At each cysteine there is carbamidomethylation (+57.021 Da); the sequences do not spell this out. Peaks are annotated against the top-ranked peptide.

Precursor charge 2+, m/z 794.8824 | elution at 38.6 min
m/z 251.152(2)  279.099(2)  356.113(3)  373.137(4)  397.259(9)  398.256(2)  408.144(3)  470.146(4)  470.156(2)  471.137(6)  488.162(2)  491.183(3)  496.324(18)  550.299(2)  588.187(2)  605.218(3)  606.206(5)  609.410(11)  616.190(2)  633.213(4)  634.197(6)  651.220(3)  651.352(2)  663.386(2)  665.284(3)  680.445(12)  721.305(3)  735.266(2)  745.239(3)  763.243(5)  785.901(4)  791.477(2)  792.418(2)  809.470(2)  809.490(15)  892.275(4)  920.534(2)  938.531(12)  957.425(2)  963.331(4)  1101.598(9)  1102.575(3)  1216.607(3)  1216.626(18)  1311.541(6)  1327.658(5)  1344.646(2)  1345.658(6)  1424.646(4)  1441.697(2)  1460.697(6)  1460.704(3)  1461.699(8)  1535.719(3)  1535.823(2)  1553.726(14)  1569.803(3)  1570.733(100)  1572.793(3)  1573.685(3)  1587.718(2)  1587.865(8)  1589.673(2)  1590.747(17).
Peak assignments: 496.324 -> y4; 938.531 -> y8; 1101.598 -> y9 +Y; 1216.626 -> y10 +D; 1345.658 -> y11 +E; 373.137 -> b3 +ENE; 488.162 -> b4 +D; 651.220 -> b5 +Y; 920.534 -> y8-H2O; 1327.658 -> y11-H2O; 1441.697 -> y12-H2O; 356.113 -> b3-NH3; 470.156 -> b4-H2O; 471.137 -> b4-NH3; 633.213 -> b5-H2O; 634.197 -> b5-NH3; 1424.646 -> b12-H2O
Call: ENEDYN[+0.9840]EVVIHVK
Match confidence: weak, 45%
Runners-up: ENEDYEN[+0.9840]VVIHVK, very weak, 35%
The peaks leave doubt about the order of one residue pair.

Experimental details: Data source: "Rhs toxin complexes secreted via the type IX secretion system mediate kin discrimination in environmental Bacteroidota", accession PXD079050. Sample from Chryseobacterium nematophagum. Experimental condition: material: culture supernatant (secreted proteins); time: overnight culture; extract: TCA precipitation. enzyme=trypsin. Note that the instrument was timsTOF HT.